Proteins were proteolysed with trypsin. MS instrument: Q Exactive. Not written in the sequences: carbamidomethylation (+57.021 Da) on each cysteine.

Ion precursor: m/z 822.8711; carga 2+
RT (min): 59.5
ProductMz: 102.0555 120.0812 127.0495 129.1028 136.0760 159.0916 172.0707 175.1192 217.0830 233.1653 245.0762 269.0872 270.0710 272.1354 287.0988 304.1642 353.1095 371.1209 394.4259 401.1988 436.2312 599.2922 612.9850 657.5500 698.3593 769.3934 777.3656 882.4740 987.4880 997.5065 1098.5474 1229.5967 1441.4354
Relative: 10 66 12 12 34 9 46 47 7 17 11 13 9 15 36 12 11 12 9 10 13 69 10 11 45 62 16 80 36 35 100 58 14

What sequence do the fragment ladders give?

Precursor neutral mass is 1643.728 Da (m/z 822.8711, charge state 2+).

y ladder, starting at 19.018 for water plus a proton, read from the C-terminus:
y1 175.1192: +156.1014 = R
y3 436.2312: +261.1120 = possibly F + N (order not shown)
y4 599.2922: +163.0610 = Y
y5 698.3593: +99.0671 = V
y6 769.3934: +71.0341 = A
y7 882.4740: +113.0806 = L/I
y8 997.5065: +115.0325 = D
y9 1098.5474: +101.0409 = T
y10 1229.5967: +131.0493 = M
End of the y ladder to MH+: 415.14 = a gap, left open

b series (read from the N-terminus; start 1.007, a proton):
b2 172.0707: +171.0634 = possibly G + N (order not shown)
b3 287.0988: +115.0281 = D

The complement of y 1229.5967 lies 129.05 from b 287.0988: E

That gives [gap 171.0634]DEMTDLAVY[gap 261.1120]R; these steps do not settle the rest. Each L may be isoleucine.

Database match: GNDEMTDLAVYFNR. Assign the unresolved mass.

GN weighs 171.064, for the gap of 171.0634.
FN weighs 261.111, for the gap of 261.1120.
Total: 1643.725 Da calculated, 1643.728 Da from the precursor.

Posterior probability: 0.99
Fragment assignments: 102.0555 immonium E | 120.0812 immonium F | 136.0760 immonium Y | 172.0707 b2 | 175.1192 y1 | 217.0830 int(TD) | 245.0762 int(DE) | 269.0872 b3-H2O | 270.0710 b3-NH3 | 272.1354 y2-NH3 | 287.0988 b3 | 401.1988 int(TDLA) | 436.2312 y3 | 599.2922 y4 | 698.3593 y5 | 769.3934 y6 | 882.4740 y7 | 997.5065 y8 | 1098.5474 y9 | 1229.5967 y10